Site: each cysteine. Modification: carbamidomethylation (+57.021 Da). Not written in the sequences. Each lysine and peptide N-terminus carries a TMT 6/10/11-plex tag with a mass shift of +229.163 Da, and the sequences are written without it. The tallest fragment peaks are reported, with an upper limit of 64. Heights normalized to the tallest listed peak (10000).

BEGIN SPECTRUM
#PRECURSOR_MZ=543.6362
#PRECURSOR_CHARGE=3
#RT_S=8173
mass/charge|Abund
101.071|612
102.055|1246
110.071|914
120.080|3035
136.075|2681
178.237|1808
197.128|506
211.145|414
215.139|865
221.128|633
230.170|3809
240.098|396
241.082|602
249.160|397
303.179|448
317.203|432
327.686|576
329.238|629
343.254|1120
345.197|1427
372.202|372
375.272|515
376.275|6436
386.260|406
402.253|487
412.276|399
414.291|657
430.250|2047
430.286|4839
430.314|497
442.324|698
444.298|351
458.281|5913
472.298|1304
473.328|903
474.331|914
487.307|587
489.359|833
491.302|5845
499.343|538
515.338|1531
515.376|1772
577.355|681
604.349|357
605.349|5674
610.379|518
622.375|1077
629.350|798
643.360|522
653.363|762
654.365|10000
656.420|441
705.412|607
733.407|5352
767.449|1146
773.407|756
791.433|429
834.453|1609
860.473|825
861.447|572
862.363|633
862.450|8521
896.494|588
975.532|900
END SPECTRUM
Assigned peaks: 376.28 = y1, 491.30 = y2, 654.37 = y3, 327.69 = y3^2+, 767.45 = y4, 896.49 = y5, 345.20 = b1, 458.28 = b2, 605.35 = b3, 733.41 = b4, 862.45 = b5, 975.53 = b6, 317.20 = a1, 430.29 = a2, 577.36 = a3, 705.41 = a4, 834.45 = a5, 101.07 = immonium Q, 102.06 = immonium E, 120.08 = immonium F, 136.08 = immonium Y, 230.17 = intact tag
Candidate: DIFQEIYDK
Confidence in the match: 99%
Modified residues: only the fixed ones; Formula: C70[13C]8H119N13[15N]2O22; Monoisotopic mass: 1627.8863 Da; Matched intensity: 70%; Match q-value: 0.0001; Protein match: Isocitrate dehydrogenase [NADP] (IDH1, A0ABI7YFB6); Protein's organism: Felis catus; Neutral mass: 1627.887 Da

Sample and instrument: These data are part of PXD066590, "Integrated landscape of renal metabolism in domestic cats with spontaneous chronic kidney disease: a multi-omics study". Sample organism: Felis catus. Sample details: material: kidney medulla. Peptides were generated by digestion with trypsin. Spectrometer: Orbitrap Fusion Lumos.